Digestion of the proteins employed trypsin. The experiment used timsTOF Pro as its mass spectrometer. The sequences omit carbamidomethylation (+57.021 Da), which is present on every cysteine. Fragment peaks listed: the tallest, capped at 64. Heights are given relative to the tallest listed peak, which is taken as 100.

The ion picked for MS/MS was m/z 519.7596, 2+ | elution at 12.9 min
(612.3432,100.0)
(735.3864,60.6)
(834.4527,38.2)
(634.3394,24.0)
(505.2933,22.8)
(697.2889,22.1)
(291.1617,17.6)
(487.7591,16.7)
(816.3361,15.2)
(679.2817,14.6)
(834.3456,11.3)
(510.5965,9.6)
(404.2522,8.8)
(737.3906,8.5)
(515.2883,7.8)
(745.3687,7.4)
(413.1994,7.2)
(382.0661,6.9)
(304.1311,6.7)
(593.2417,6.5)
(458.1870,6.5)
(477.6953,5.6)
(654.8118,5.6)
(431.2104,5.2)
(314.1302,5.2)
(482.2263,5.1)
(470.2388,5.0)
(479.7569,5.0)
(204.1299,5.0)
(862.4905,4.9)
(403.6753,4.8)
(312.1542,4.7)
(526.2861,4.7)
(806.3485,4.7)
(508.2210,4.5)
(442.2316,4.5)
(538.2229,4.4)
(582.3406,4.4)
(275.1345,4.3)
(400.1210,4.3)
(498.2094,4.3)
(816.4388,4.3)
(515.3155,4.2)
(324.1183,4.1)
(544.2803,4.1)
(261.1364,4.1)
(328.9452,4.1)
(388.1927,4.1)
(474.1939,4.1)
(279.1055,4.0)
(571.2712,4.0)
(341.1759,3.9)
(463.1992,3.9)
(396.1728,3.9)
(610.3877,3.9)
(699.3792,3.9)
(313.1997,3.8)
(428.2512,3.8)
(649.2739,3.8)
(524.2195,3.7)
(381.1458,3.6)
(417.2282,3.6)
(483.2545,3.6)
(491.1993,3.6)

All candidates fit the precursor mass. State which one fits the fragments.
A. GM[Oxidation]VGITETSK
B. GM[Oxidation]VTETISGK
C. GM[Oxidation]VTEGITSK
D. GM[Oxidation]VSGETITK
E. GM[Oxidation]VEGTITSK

Candidate B: GM[Oxidation]VTETISGK. Per candidate, the matched b and y ions number 3 for A, 7 for B, 5 for C, 3 for D and 3 for E.

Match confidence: firm, 99%
Identified fragments:
mz,ion
291.16,y3
404.25,y4
505.29,y5
634.34,y6
735.39,y7
834.45,y8
304.13,b3
816.44,y8-H2O
571.27,b6-CH4SO
487.76,parent-CH4SO++
431.21,int(VTET)
Likely co-fragmented peptide: HGGEQTSHIPSGVPR/3 at m/z 520.26, with y5 515.29, y6 612.34, b7 697.29, b8 834.35, y8 862.49